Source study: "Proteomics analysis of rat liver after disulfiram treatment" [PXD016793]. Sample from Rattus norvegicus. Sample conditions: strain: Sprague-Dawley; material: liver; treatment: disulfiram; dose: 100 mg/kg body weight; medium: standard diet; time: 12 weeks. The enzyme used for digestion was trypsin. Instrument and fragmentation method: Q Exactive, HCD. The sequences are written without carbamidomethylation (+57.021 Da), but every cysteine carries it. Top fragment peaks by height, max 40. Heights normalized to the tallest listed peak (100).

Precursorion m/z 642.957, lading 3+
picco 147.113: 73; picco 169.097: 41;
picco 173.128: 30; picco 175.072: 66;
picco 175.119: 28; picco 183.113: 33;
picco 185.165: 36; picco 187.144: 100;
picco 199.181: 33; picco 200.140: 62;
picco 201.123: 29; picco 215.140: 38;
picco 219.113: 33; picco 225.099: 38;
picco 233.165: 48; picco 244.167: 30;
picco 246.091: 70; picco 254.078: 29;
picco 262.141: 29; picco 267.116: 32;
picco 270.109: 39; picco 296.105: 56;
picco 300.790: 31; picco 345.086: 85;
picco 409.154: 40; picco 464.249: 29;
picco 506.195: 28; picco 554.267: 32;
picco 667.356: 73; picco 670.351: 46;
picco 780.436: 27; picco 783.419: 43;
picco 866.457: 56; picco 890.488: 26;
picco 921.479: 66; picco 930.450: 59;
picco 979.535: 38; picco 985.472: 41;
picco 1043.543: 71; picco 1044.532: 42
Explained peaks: y_1 at 147.11 | y_4 at 464.25 | y_6 at 783.42 | y_7 at 930.45 | y_8 at 1043.54 | y_7-CH4SO at 866.46 | y_8-CH4SO at 979.54 | b_3-H2O at 345.09 | a_2 at 175.07 | int YMN at 409.15
Peptide: DSCYMNIIM[+15.9949]YRPYGK 0.90
Chemical formula: C84H127N21O25S3
Explained intensity: 31%
Backbone bonds with an ion: 5 of 14
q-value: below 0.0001
Protein: L-gulonolactone oxidase (Gulo, P10867)
Position in protein: 358-372
Observed mass: 1925.849 Da
Residues whose order the peaks leave open: D1-I7, Y10-R11, P12-G14